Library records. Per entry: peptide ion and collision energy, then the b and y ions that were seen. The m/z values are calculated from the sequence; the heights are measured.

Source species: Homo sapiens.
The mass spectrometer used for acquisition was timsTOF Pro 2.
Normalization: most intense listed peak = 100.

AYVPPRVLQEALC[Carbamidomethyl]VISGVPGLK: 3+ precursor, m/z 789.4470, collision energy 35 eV
MZ 235.108 INT 38 <b2>
MZ 317.218 INT 50 <y3>
MZ 334.176 INT 40 <b3>
MZ 414.271 INT 74 <y4>
MZ 431.229 INT 28 <b4>
MZ 513.340 INT 43 <y5>
MZ 515.292 INT 56 <y10^2>
MZ 528.282 INT 51 <b5>
MZ 570.361 INT 53 <y6>
MZ 571.834 INT 63 <y11^2>
MZ 577.322 INT 44 <b10^2>
MZ 612.840 INT 100 <b11^2>
MZ 657.393 INT 81 <y7>
MZ 669.382 INT 51 <b12^2>
MZ 735.903 INT 50 <y14^2>
MZ 749.398 INT 56 <b13^2>
MZ 770.477 INT 85 <y8>
MZ 783.451 INT 37 <b7>
MZ 798.932 INT 50 <b14^2>
MZ 855.474 INT 14 <b15^2>
MZ 869.545 INT 26 <y9>
MZ 896.535 INT 27 <b8>
MZ 898.990 INT 61 <b16^2>
MZ 1017.082 INT 59 <y19^2>
MZ 1024.594 INT 22 <b9>
MZ 1029.576 INT 77 <y10>
MZ 1054.072 INT 50 <b20^2>
MZ 1142.660 INT 22 <y11>
MZ 1153.636 INT 40 <b10>
MZ 1224.674 INT 37 <b11>
MZ 1337.758 INT 26 <b12>

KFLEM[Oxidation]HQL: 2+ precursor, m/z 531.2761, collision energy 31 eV
MZ 397.219 INT 75 <y3>
MZ 544.255 INT 62 <y4>
MZ 665.333 INT 60 <b5>
MZ 673.297 INT 72 <y5>
MZ 786.381 INT 100 <y6>
MZ 802.392 INT 64 <b6>
MZ 933.450 INT 53 <y7>

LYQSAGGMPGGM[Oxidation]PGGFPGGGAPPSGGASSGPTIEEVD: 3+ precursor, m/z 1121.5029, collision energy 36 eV
MZ 233.113 INT 28 <y2>
MZ 362.156 INT 36 <y3>
MZ 405.213 INT 28 <b3>
MZ 491.198 INT 100 <y4>
MZ 492.245 INT 48 <b4>
MZ 563.282 INT 30 <b5>
MZ 604.282 INT 31 <y5>
MZ 677.325 INT 37 <b7>
MZ 705.330 INT 16 <y6>
MZ 802.383 INT 32 <y7>
MZ 808.366 INT 76 <b8>
MZ 859.404 INT 41 <y8>
MZ 946.436 INT 25 <y9>
MZ 962.440 INT 14 <b10>
MZ 1019.461 INT 22 <b11>
MZ 1033.468 INT 41 <y10>
MZ 1161.527 INT 18 <y12>
MZ 1166.497 INT 24 <b12>
MZ 1320.571 INT 15 <b14>
MZ 1377.593 INT 24 <b15>
MZ 1402.633 INT 5 <y15>
MZ 1499.686 INT 20 <y16>
MZ 1524.661 INT 37 <b16>
MZ 1627.745 INT 20 <y18>
MZ 1684.766 INT 9 <y19>

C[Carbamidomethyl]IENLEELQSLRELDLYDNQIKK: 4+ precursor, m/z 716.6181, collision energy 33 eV
MZ 274.122 INT 79 <b2>
MZ 275.208 INT 34 <y2>
MZ 315.700 INT 48 <y5^2>
MZ 388.292 INT 40 <y3>
MZ 403.165 INT 24 <b3>
MZ 454.745 INT 51 <y7^2>
MZ 511.287 INT 51 <y8^2>
MZ 516.350 INT 46 <y4>
MZ 517.208 INT 26 <b4>
MZ 568.801 INT 26 <y9^2>
MZ 630.292 INT 74 <b5>
MZ 630.393 INT 39 <y5>
MZ 745.420 INT 33 <y6>
MZ 759.334 INT 46 <b6>
MZ 767.915 INT 18 <y12^2>
MZ 807.893 INT 28 <b13^2>
MZ 824.457 INT 40 <y13^2>
MZ 864.435 INT 100 <b14^2>
MZ 867.973 INT 54 <y14^2>
MZ 888.377 INT 50 <b7>
MZ 908.484 INT 22 <y7>
MZ 921.949 INT 29 <b15^2>
MZ 932.002 INT 37 <y15^2>
MZ 988.544 INT 21 <y16^2>
MZ 1001.461 INT 20 <b8>
MZ 1021.568 INT 29 <y8>
MZ 1053.066 INT 87 <y17^2>
MZ 1117.536 INT 33 <b18^2>
MZ 1117.587 INT 47 <y18^2>
MZ 1136.595 INT 26 <y9>
MZ 1174.129 INT 52 <y19^2>
MZ 1238.587 INT 12 <b20^2>
MZ 1378.721 INT 16 <y11>

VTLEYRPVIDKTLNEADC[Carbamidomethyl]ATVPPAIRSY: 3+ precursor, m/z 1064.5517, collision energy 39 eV
MZ 425.214 INT 70 <y3>
MZ 708.398 INT 76 <b12^2>
MZ 803.441 INT 52 <y7>
MZ 902.509 INT 78 <y8>
MZ 979.515 INT 100 <b17^2>
MZ 1003.557 INT 50 <y9>
MZ 1095.049 INT 66 <b19^2>
MZ 1195.107 INT 55 <b21^2>
MZ 1234.625 INT 70 <y11>

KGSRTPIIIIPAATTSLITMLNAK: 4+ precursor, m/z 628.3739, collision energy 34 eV
MZ 332.193 INT 23 <y3>
MZ 427.266 INT 9 <b8^2>
MZ 429.257 INT 18 <b4>
MZ 445.277 INT 9 <y4>
MZ 483.808 INT 42 <b9^2>
MZ 540.350 INT 53 <b10^2>
MZ 546.310 INT 10 <y10^2>
MZ 576.317 INT 31 <y5>
MZ 588.877 INT 43 <b11^2>
MZ 624.395 INT 26 <b12^2>
MZ 659.914 INT 15 <b13^2>
MZ 677.365 INT 100 <y6>
MZ 740.441 INT 15 <b7>
MZ 790.449 INT 39 <y7>
MZ 804.478 INT 21 <b16^2>
MZ 853.525 INT 16 <b8>
MZ 861.020 INT 15 <b17^2>
MZ 903.533 INT 21 <y8>
MZ 917.562 INT 30 <b18^2>
MZ 966.609 INT 23 <b9>
MZ 990.565 INT 13 <y9>
MZ 1079.693 INT 18 <b10>
MZ 1091.613 INT 4 <y10>
MZ 1192.661 INT 9 <y11>

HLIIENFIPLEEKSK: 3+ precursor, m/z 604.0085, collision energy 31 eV
MZ 251.150 INT 33 <b2>
MZ 360.706 INT 19 <b6^2>
MZ 364.234 INT 19 <b3>
MZ 415.735 INT 35 <y7^2>
MZ 434.240 INT 28 <b7^2>
MZ 472.277 INT 35 <y8^2>
MZ 477.318 INT 44 <b4>
MZ 491.282 INT 23 <y4>
MZ 539.308 INT 48 <b9^2>
MZ 606.361 INT 22 <b5>
MZ 620.325 INT 31 <y5>
MZ 660.372 INT 16 <b11^2>
MZ 667.354 INT 55 <y11^2>
MZ 720.404 INT 49 <b6>
MZ 723.896 INT 22 <y12^2>
MZ 724.893 INT 29 <b12^2>
MZ 733.409 INT 12 <y6>
MZ 780.438 INT 9 <y13^2>
MZ 830.462 INT 100 <y7>
MZ 832.456 INT 7 <b14^2>
MZ 867.472 INT 58 <b7>
MZ 943.546 INT 27 <y8>
MZ 980.556 INT 22 <b8>
MZ 1090.614 INT 25 <y9>
MZ 1190.693 INT 23 <b10>
MZ 1204.657 INT 17 <y10>
MZ 1446.784 INT 13 <y12>

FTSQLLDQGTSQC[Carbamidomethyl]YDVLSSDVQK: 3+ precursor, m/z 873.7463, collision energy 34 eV
MZ 249.123 INT 66 <b2>
MZ 332.169 INT 28 <y6^2>
MZ 374.240 INT 51 <y3>
MZ 464.214 INT 83 <b4>
MZ 489.267 INT 58 <y4>
MZ 495.759 INT 67 <y9^2>
MZ 576.299 INT 50 <y5>
MZ 577.290 INT 44 <y10^2>
MZ 577.298 INT 37 <b5>
MZ 657.306 INT 48 <y11^2>
MZ 663.331 INT 97 <y6>
MZ 690.382 INT 90 <b6>
MZ 721.335 INT 42 <y12^2>
MZ 764.851 INT 51 <y13^2>
MZ 776.415 INT 100 <y7>
MZ 805.409 INT 54 <b7>
MZ 815.375 INT 41 <y14^2>
MZ 843.886 INT 50 <y15^2>
MZ 875.483 INT 28 <y8>
MZ 907.915 INT 43 <y16^2>
MZ 933.468 INT 72 <b8>
MZ 965.428 INT 60 <y17^2>
MZ 990.489 INT 37 <b9>
MZ 990.510 INT 99 <y9>
MZ 1021.970 INT 76 <y18^2>
MZ 1078.512 INT 65 <y19^2>
MZ 1091.537 INT 19 <b10>
MZ 1153.573 INT 65 <y10>
MZ 1178.569 INT 19 <b11>
MZ 1313.604 INT 32 <y11>
MZ 1466.658 INT 5 <b13>
MZ 1629.721 INT 27 <b14>

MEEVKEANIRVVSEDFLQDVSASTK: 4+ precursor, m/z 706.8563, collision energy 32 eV
MZ 248.160 INT 20 <y2>
MZ 261.090 INT 14 <b2>
MZ 335.193 INT 20 <y3>
MZ 390.133 INT 21 <b3>
MZ 406.230 INT 22 <y4>
MZ 409.192 INT 2 <b7^2>
MZ 418.211 INT 22 <y8^2>
MZ 474.753 INT 16 <y9^2>
MZ 489.201 INT 10 <b4>
MZ 493.262 INT 40 <y5>
MZ 548.288 INT 25 <y10^2>
MZ 592.330 INT 44 <y6>
MZ 617.296 INT 19 <b5>
MZ 699.874 INT 19 <b12^2>
MZ 707.357 INT 81 <y7>
MZ 743.390 INT 22 <b13^2>
MZ 746.339 INT 15 <b6>
MZ 807.911 INT 15 <b14^2>
MZ 817.376 INT 17 <b7>
MZ 835.416 INT 100 <y8>
MZ 865.425 INT 78 <b15^2>
MZ 931.419 INT 8 <b8>
MZ 938.959 INT 85 <b16^2>
MZ 947.499 INT 9 <y17^2>
MZ 948.500 INT 19 <y9>
MZ 995.501 INT 8 <b17^2>
MZ 1117.044 INT 15 <b19^2>
MZ 1398.741 INT 13 <b12>

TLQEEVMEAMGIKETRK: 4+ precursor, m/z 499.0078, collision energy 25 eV
MZ 343.198 INT 46 <b3>
MZ 387.745 INT 42 <y6^2>
MZ 416.256 INT 76 <y7^2>
MZ 472.240 INT 87 <b4>
MZ 481.776 INT 76 <y8^2>
MZ 517.295 INT 39 <y9^2>
MZ 581.816 INT 80 <y10^2>
MZ 601.283 INT 67 <b5>
MZ 647.336 INT 100 <y11^2>
MZ 661.399 INT 38 <y5>
MZ 700.351 INT 47 <b6>
MZ 761.392 INT 18 <y13^2>
MZ 825.913 INT 45 <y14^2>
MZ 831.505 INT 43 <y7>
MZ 1033.582 INT 38 <y9>

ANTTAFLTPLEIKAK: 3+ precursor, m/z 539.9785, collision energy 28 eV
MZ 388.183 INT 43 <b4>
MZ 399.758 INT 100 <y7^2>
MZ 450.282 INT 51 <y8^2>
MZ 459.220 INT 25 <b5>
MZ 459.329 INT 30 <y4>
MZ 506.824 INT 39 <y9^2>
MZ 580.358 INT 42 <y10^2>
MZ 588.372 INT 61 <y5>
MZ 606.288 INT 32 <b6>
MZ 615.876 INT 33 <y11^2>
MZ 666.400 INT 38 <y12^2>
MZ 701.456 INT 24 <y6>
MZ 716.924 INT 41 <y13^2>
MZ 719.372 INT 25 <b7>
MZ 773.946 INT 25 <y14^2>
MZ 798.508 INT 93 <y7>
MZ 820.420 INT 13 <b8>
MZ 899.556 INT 35 <y8>
MZ 1012.640 INT 37 <y9>
MZ 1159.708 INT 4 <y10>
MZ 1230.746 INT 23 <y11>
MZ 1331.793 INT 17 <y12>

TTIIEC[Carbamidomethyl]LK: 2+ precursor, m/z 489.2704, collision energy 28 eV
MZ 260.197 INT 83 <y2>
MZ 420.228 INT 58 <y3>
MZ 549.270 INT 100 <y4>
MZ 662.354 INT 89 <y5>
MZ 775.438 INT 70 <y6>
MZ 876.486 INT 26 <y7>

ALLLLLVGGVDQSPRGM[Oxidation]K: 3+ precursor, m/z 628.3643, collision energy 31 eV
MZ 298.213 INT 23 <b3>
MZ 351.170 INT 27 <y3>
MZ 411.297 INT 43 <b4>
MZ 517.258 INT 8 <y9^2>
MZ 524.381 INT 23 <b5>
MZ 545.769 INT 31 <y10^2>
MZ 574.280 INT 32 <y11^2>
MZ 604.324 INT 15 <y5>
MZ 623.814 INT 100 <y12^2>
MZ 637.465 INT 27 <b6>
MZ 680.356 INT 29 <y13^2>
MZ 691.356 INT 14 <y6>
MZ 736.898 INT 59 <y14^2>
MZ 793.440 INT 38 <y15^2>
MZ 793.555 INT 13 <b8>
MZ 795.472 INT 30 <b16^2>
MZ 819.414 INT 26 <y7>
MZ 849.982 INT 19 <y16^2>
MZ 934.441 INT 56 <y8>
MZ 1090.531 INT 13 <y10>
MZ 1147.552 INT 14 <y11>
MZ 1246.621 INT 3 <y12>